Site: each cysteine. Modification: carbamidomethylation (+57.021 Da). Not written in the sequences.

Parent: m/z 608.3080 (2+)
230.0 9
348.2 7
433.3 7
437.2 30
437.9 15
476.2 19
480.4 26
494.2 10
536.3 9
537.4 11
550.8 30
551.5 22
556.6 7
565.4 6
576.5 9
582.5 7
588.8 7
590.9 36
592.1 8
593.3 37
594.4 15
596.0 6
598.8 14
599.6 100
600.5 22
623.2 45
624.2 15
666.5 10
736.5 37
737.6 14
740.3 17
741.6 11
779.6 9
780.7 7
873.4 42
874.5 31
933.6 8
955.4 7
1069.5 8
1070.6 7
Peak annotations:
- 476.2: y4
- 623.2: y5
- 736.5: y6
- 873.4: y7
- 437.2: y7(2+)
- 494.2: y8(2+)
- 550.8: y9(2+)
- 230.0: b2
- 480.4: b4
- 593.3: b5
- 740.3: b6
- 955.4: b8
- 1069.5: b9
- 565.4: a5
- 599.6: precursor-H2O(2+)
- 594.4: b5+i
- 624.2: y5+i
- 737.6: y6+i
- 1070.6: b9+i
Leading candidate: DNIHIFSQNK - secure
PTMs: none
Elemental formula: C53H82N16O17
Calculated mass: 1214.6044 Da
Cleavages seen: 8 of 9
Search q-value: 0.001
Protein match: Ribonuclease Z (TRZ1, P36159)
Residues: 389-398
Species: Saccharomyces cerevisiae
Measured neutral mass: 1214.601 Da
Order taken from the database: S7-Q8

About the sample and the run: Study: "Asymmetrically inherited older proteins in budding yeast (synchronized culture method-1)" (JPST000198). Organism: Saccharomyces cerevisiae. The sample: material: mother cells; treatment: alpha-factor synchronization; time: one cell cycle after G1 release; fraction: fraction 15. The digestion used trypsin. The instrument used was LTQ Orbitrap. Expect fragment mass errors of up to 0.5 m/z.